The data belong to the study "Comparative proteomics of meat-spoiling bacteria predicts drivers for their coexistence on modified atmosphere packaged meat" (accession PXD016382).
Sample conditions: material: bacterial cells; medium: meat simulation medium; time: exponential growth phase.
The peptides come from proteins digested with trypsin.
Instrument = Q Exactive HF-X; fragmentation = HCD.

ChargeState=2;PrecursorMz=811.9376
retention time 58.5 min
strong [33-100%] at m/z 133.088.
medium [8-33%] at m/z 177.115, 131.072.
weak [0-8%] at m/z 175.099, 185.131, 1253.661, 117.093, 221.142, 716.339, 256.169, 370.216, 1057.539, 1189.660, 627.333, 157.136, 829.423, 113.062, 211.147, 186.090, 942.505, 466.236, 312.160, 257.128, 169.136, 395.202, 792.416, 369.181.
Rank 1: IAANPVDILSYATM[Oxidation]K - 0.99
Modified residues: oxidation on M14; Chemical formula: C72H119N17O23S; Precursor mass error: +13.6 ppm; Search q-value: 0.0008; Source protein: L-lactate dehydrogenase (ldh, A0A2X0QQL6); Species: Brochothrix thermosphacta; Neutral mass: 1621.861 Da; Cleavage: one end was not made by the enzyme
Peaks accounted for:
157.136	a2
185.131	b2
256.169	b3
370.216	b4
395.202	y3
466.236	y4
627.333	y11^2
716.339	y6
829.423	y7
942.505	y8
1057.539	y9
1189.660	y11-CH4SO
1253.661	y11